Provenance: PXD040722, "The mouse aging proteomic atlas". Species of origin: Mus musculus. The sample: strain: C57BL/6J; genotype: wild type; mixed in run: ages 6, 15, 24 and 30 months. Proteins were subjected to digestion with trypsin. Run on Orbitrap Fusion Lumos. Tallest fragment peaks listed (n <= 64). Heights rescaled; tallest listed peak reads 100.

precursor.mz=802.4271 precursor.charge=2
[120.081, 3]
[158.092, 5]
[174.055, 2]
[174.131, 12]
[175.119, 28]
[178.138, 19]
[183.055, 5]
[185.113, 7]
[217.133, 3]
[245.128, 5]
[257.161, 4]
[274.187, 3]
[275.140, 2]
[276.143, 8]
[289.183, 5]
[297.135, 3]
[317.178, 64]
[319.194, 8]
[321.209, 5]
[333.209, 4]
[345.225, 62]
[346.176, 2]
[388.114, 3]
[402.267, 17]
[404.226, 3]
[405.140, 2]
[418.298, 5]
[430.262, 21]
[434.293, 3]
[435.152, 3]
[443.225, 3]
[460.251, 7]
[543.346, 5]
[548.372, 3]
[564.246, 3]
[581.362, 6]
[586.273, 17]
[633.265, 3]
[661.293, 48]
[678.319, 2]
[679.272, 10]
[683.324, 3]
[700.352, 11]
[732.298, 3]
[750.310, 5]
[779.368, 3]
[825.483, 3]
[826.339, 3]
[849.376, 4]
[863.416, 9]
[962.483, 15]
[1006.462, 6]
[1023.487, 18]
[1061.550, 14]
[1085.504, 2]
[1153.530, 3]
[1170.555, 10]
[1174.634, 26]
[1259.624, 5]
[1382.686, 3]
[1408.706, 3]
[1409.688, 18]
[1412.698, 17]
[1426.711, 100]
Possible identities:
  (tmtpro)-LYPFTW(diox)DAVR (90%)
Formula: C70[13C]7H111N15[15N]2O20 | Backbone bonds with an ion: 8 of 9 | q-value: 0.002 | Residues whose order the peaks leave open: P3-F4
Peak annotations:
345.23: y3
661.29: y5-NH3
175.12: y1
1023.49: y8
679.27: PFTW(diox)D internal
460.25: y4
581.36: b2
1006.46: y8-NH3
750.31: PFTW(diox)DA internal
1259.62: b7
418.30: b1
158.09: y1-NH3
257.16: y2-NH3
779.37: y6
435.15: TW(diox)D internal
120.08: Imm-F
825.48: b4
274.19: y2
443.23: y4-NH3
564.25: PFTW(diox) internal
346.18: PFT internal
678.32: y5
405.14: W(diox)DA internal